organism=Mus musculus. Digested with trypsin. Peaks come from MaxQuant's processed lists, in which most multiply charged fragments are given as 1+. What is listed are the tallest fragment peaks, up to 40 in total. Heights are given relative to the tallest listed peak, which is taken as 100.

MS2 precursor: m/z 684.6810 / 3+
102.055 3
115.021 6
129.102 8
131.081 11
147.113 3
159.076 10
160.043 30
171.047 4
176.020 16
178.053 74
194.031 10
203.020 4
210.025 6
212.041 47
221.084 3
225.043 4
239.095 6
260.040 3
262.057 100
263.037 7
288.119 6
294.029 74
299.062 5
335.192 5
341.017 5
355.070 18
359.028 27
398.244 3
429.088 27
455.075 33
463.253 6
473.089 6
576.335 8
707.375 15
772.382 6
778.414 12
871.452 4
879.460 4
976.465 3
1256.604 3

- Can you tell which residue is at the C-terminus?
  Lysine [K].

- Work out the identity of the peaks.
  y1 = 147.113 | y3 = 335.192 | y4 = 463.253 | y5 = 576.335 | y6 = 707.375 | y7 = 778.414 | y8 = 879.460 | b2 = 159.076 | b3 = 288.119 | b7 = 772.382 | b8 = 871.452 | y1-H2O = 129.102 | b12-H2O = 1256.604 | a2 = 131.081 | imm(E) = 102.055

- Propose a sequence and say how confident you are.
  1) SAELNKEVSTNTAMIQTSK, probability 99%